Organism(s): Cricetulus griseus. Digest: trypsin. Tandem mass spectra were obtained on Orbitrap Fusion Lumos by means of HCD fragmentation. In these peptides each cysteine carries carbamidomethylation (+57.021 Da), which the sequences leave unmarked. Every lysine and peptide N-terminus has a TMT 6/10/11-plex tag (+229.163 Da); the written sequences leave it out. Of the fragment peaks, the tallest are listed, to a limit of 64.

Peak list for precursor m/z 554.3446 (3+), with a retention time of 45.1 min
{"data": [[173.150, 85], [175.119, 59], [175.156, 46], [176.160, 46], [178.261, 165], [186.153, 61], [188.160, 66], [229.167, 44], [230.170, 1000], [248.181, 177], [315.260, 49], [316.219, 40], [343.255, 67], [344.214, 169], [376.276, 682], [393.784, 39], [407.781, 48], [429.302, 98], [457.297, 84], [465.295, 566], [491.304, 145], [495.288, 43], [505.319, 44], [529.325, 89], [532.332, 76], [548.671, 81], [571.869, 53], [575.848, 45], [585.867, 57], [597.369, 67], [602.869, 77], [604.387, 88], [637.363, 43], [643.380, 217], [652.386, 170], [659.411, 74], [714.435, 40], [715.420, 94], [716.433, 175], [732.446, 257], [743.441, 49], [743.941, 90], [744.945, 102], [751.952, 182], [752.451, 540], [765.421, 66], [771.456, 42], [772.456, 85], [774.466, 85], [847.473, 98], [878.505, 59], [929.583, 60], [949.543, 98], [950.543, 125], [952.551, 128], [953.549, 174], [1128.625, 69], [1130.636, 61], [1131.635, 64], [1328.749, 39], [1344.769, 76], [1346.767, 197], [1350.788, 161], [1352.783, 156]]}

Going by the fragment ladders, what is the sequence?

Neutral precursor mass: 1660.012 Da, from m/z 554.3446 at charge 3+.

Reading the y ions from the C-terminus, with water plus a proton (19.018) as the start:
y1 376.276: +357.258 = K(+229.16)
y2 491.304: +115.028 = D
y3 604.387: +113.083 = L/I
y4 732.446: +128.059 = Q
y5 847.473: +115.027 = D
Interval from the last y ion to the full peptide (MH+): 813.55 = an unassigned stretch

The b-ion series, read from the N-terminus, with a start of 1.007 (one proton):
b1 344.214: +343.207 = N with the terminal +229.16
b2 457.297: +113.083 = L/I
b4 929.583: +472.286 = a mass that would fit D + K(+229.16)

From b 457.297, y 847.473 and the neutral mass: 357.26 = K(+229.16)

Match = NIKDQLDK, mass (calc.) = 1660.013 Da. The masses do not tell L from I, so that choice is not read from the ladders.

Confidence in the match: secure, 99%
Interpreted peaks:
whole tag	230.170
y1	376.276
b4^2	465.295
y4	732.446
b7^2	643.380
b1	344.214
y2	491.304
a2	429.302
y5	847.473
y4-NH3	715.420
b5^2	529.325
y3	604.387
b2	457.297
parent-NH3^3	548.671
y6^2	602.869
y7^2	659.411
b4	929.583
b6^2	585.867
b3^2	407.781
a1	316.219
y4-H2O	714.435